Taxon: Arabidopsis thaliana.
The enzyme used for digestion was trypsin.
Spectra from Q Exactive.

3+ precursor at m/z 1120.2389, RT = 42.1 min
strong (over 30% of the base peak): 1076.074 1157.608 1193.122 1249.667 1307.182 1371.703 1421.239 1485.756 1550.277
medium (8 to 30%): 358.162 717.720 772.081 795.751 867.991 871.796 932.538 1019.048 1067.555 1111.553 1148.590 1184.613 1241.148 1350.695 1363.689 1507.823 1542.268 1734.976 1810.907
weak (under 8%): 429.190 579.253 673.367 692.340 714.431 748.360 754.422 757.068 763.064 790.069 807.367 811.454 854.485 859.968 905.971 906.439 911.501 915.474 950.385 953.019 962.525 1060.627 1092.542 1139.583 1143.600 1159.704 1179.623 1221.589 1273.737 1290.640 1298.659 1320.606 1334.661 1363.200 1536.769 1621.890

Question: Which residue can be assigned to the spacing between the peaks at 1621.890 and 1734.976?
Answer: Between the peaks lies a gap of 113.086, matching leucine or isoleucine (L/I), for which the residue mass is 113.084.

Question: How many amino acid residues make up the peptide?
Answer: It has 30 residues.

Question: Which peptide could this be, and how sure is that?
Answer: YPVVVRFAKVNYANISTNNYALDEVEEVAA (secure)

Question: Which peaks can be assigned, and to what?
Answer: {"b6": 714.43, "b8": 932.54, "b9": 1060.63, "b10": 1159.70, "b11": 1273.74, "b13++": 754.42, "b14": 1621.89, "b14++": 811.45, "b15": 1734.98, "b15++": 867.99, "b16++": 911.50, "b18++": 1019.05, "b19++": 1076.07, "b20++": 1157.61, "b21++": 1193.12, "b22++": 1249.67, "b23++": 1307.18, "b24++": 1371.70, "b25++": 1421.24, "b26++": 1485.76, "b27++": 1550.28, "b17-H2O++": 953.02, "b19-NH3++": 1067.56, "b20-H2O++": 1148.59, "b21-NH3++": 1184.61, "b22-NH3++": 1241.15, "b23-NH3++": 1298.66, "b24-NH3++": 1363.20, "int. LDE": 358.16}

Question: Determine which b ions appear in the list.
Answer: b6, b8, b9, b10, b11, b13, b14, b15, b16, b18, b19, b20, b21, b22, b23, b24, b25, b26 and b27.

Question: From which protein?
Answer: Photosystem I reaction center subunit IV A, chloroplastic (PSAE1, Q9S831), residues 114 to 143; number of other genes with the same peptide: 3.